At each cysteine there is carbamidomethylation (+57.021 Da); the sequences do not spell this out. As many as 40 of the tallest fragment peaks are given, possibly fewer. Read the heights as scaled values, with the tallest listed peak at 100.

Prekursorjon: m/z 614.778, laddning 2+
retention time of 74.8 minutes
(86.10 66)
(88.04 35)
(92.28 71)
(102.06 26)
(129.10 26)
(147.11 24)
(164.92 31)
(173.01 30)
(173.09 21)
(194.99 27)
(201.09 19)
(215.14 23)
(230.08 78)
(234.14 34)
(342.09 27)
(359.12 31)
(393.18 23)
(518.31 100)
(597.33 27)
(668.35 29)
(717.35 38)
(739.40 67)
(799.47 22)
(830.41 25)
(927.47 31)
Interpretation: DNEMAASYISK (99%)
Explained intensity: 53%
Backbone bonds with an ion: 7 of 10
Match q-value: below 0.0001
Protein: NAD(P)-binding domain-containing protein (THAPSDRAFT_269557, B8LBQ0)
Location: 170-180
Precursor neutral mass: 1227.541 Da
What each peak is:
86.10  L/I immonium
88.04  a1
102.06  E immonium
129.10  y1-H2O
147.11  y1
230.08  b2
234.14  y2
342.09  b3-NH3
359.12  b3
393.18  int. AASY
597.33  y5
668.35  y6
739.40  y7

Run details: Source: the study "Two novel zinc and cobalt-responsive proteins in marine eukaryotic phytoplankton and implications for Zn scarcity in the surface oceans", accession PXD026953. Experimental condition: organism: Thalassiosira pseudonana; strain: CCMP1335; material: whole cells; treatment: zinc added (no cobalt); time: log phase; medium: EDTA-buffered trace metal seawater medium. Proteins were proteolysed with trypsin. Instrument for these spectra: Q Exactive.